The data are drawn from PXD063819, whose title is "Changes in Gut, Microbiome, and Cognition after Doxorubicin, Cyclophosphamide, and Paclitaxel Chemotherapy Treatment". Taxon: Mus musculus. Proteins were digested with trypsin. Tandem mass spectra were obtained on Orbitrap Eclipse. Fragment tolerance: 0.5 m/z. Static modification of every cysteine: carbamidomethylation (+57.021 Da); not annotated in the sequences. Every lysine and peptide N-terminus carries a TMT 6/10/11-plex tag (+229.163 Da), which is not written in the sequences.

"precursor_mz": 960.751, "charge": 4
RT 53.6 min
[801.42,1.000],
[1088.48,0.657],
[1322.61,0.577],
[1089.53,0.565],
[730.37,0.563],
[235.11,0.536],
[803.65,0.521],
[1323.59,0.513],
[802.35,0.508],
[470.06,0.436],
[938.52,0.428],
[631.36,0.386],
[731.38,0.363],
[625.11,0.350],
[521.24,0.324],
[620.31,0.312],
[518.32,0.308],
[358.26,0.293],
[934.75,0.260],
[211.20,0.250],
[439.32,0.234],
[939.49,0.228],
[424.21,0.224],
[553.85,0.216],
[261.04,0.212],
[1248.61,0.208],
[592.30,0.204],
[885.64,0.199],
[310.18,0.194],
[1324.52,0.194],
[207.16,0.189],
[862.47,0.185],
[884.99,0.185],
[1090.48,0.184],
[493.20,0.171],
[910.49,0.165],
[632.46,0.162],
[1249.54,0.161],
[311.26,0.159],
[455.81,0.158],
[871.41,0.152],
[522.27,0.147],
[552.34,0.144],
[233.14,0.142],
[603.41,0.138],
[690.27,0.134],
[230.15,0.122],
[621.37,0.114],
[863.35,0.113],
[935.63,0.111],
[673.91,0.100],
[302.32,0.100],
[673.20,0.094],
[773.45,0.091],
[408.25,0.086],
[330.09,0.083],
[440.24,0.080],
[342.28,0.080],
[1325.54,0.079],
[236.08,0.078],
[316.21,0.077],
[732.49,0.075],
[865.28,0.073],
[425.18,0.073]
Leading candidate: QCIVAHPVNPPYYVPLVELVPHPETAPATMDR
Estimated confidence: secure
Protein match: Lambda-crystallin homolog (Cryl1, Q99KP3); Species: Mus musculus
Peak annotations: b5 (801.42); y10 (1088.48); y12 (1322.61); y10 M+1 (1089.53); b4 (730.37); b12++ (803.65); y12 M+1 (1323.59); b5 M+1 (802.35); b6++ (470.06); b6 or y17++ (938.52); b3 (631.36); b9++ (625.11); b2 or b7++ (518.32); b1 (358.26); b14++ (934.75); y3++ (211.20); b9 or y22++ (1248.61); y8 (862.47); b13++ (884.99); a6 (910.49); b3 M+1 (632.46); y4 (522.27); a3 (603.41); y6 (690.27); y8 M+1 (863.35); y6-NH3 or b10++ (673.20); a5 (773.45); b3++ (316.21)